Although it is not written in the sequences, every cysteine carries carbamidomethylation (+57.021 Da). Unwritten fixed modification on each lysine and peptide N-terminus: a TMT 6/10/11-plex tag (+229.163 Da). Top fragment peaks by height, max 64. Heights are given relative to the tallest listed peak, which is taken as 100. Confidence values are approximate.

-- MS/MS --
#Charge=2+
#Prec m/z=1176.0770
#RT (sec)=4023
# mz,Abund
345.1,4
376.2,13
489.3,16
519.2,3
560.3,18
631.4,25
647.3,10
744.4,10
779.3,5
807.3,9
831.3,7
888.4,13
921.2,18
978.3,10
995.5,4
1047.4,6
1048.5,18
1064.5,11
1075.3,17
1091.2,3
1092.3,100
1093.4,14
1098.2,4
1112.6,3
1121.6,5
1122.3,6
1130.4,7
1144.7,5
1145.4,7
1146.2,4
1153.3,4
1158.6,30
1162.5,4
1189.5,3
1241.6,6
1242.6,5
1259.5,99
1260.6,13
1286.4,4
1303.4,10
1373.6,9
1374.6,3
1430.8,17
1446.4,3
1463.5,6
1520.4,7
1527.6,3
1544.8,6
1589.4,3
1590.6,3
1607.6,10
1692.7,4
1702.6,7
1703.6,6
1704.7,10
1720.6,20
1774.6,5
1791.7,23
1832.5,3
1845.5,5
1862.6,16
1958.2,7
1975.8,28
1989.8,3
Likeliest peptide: DSSQCNGNPNCGSIAALK (99%)
Chemical formula: C89[13C]8H161N27[15N]2O34S2
Monoisotopic mass: 2350.1411 Da
Error: -0.7 ppm
Matched intensity: 86%
Bond coverage: 16 of 17
Observed mass: 2350.139 Da
Order not fixed by the main ion series: none
Identified fragments: 376.2 y1, 489.3 y2, 560.3 y3, 631.4 y4, 744.4 y5, 831.3 y6, 888.4 y7, 1048.5 y8, 1162.5 y9, 1259.5 y10, 1373.6 y11, 1430.8 y12, 1544.8 y13, 1704.7 y14, 345.1 b1, 519.2 b3, 647.3 b4, 807.3 b5, 921.2 b6, 978.3 b7, 1092.3 b8, 1189.5 b9, 1303.4 b10, 1463.5 b11, 1520.4 b12, 1607.6 b13, 1720.6 b14, 1791.7 b15, 1862.6 b16, 1975.8 b17, 1144.7 y9-H2O, 1241.6 y10-H2O, 1527.6 y13-NH3, 1989.8 y17-NH3, 1075.3 b8-NH3, 1286.4 b10-NH3, 1446.4 b11-NH3, 1589.4 b13-H2O, 1702.6 b14-H2O, 1774.6 b15-NH3, 1845.5 b16-NH3, 779.3 a5, 1064.5 a8, 1692.7 a14, 1093.4 b8 13C, 1260.6 y10 13C, 1374.6 y11 13C

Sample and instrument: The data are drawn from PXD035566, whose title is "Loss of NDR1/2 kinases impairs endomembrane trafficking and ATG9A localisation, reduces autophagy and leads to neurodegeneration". The sample derives from Mus musculus. Hippocampus lysis, trypsin digestion, TMT 10-plex labelling, pooling, C18 cleanup, sequential TiO2/Fe-NTA phosphoenrichment (flow-through for total proteome), high-pH reversed-phase fractionation; DDA on Orbitrap Eclipse with HCD MS2 or SPS MS3. Experimental condition: strain: C57BL/6J background; material: hippocampus; time: postnatal day 20; extract: total proteome (phospho-enrichment flow-through), high-pH reversed-phase fraction; tmt mix: 5 control and 5 Ndr1/2 double knockout hippocampi; fraction: high-pH fraction 4. Digestion enzyme: trypsin. Instrument = Orbitrap Eclipse; fragmentation = CID. Expect fragment mass errors of up to 0.5 m/z.